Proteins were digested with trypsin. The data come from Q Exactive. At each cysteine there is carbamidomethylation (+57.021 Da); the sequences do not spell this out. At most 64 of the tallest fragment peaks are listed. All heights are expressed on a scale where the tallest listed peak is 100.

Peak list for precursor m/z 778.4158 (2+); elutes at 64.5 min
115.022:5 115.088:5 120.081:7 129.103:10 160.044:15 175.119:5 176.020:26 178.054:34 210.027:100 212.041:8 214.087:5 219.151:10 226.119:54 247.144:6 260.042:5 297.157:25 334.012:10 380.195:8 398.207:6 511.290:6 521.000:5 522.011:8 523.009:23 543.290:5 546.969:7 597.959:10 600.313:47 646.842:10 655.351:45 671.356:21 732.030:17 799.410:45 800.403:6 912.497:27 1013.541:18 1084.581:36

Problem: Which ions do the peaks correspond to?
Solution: 600.313 y5 | 671.356 y6 +A | 799.410 y8 +GA | 912.497 y9 +L | 1013.541 y10 +T | 1084.581 y11 +A | 655.351 y13++ +PQ | 247.144 b2 +VF | 543.290 b5 +PQA | 129.103 y1-H2O | 646.842 y13-NH3++ | 219.151 a2 | 226.119 PQ internal | 297.157 PQA internal | 398.207 PQAT internal | 511.290 PQATL internal | 120.081 imm. F

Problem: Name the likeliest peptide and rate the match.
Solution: VFPQATLGAAPQNNK (confident, 99%)

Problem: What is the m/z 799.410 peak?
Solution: m/z 799.410 = y8; the last 8 residues (GAAPQNNK), charge 1+.

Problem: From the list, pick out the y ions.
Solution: y5, y6, y8, y9, y10, y11 and y13.

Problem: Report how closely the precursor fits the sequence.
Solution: Error +1.0 ppm vs. calculated m/z 778.4150.

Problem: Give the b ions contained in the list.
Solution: b2 and b5.